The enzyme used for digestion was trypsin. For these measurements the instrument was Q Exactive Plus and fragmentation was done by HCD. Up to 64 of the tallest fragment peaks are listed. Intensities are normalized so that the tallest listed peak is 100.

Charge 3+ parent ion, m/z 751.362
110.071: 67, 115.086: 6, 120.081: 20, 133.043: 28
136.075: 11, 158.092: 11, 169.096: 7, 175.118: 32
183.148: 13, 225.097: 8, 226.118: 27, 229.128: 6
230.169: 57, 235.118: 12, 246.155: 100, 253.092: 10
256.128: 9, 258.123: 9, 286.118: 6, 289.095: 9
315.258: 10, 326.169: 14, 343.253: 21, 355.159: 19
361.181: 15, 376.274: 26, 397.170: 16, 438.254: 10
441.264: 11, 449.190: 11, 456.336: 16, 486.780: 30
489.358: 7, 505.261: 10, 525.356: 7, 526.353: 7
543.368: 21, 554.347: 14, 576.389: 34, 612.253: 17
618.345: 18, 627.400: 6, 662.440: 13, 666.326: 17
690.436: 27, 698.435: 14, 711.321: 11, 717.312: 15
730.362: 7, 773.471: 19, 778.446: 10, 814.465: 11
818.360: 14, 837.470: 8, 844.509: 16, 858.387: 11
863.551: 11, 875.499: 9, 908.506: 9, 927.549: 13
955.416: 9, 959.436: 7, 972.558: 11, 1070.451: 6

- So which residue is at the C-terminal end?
  Arginine, R.

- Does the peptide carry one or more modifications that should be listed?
  Affirmative: a TMT 6/10/11-plex tag on the N-terminus, oxidation on M5 and oxidation on M13.

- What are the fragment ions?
  175.118: y1 +R, 246.155: y2 +A, 361.181: y3 +D, 955.416: y17++, 343.253: b1 +(tmt)-L, 456.336: b2 +L, 543.368: b3 +S, 690.436: b4 +F, 837.470: b5 +M(ox), 908.506: b6 +A, 158.092: y1-NH3, 229.128: y2-NH3, 717.312: y7-CH4SO, 818.360: y8-CH4SO, 1070.451: y10-CH4SO, 525.356: b3-H2O, 773.471: b5-CH4SO, 844.509: b6-CH4SO, 315.258: a1, 662.440: a4, 326.169: PID internal, 110.071: imm H, 120.081: imm F, 230.169: whole tag

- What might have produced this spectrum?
  (tmt)-LLSFM(ox)APIDHTAM(ox)SDDAR
Reliability: 99%

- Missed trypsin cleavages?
  No.

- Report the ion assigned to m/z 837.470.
  You are looking at b5 at m/z 837.470, which corresponds to the first 5 residues (LLSFM), charge 1+.

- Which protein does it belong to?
  Protein AATF (Aatf, Q9JKX4), residues 489 to 506.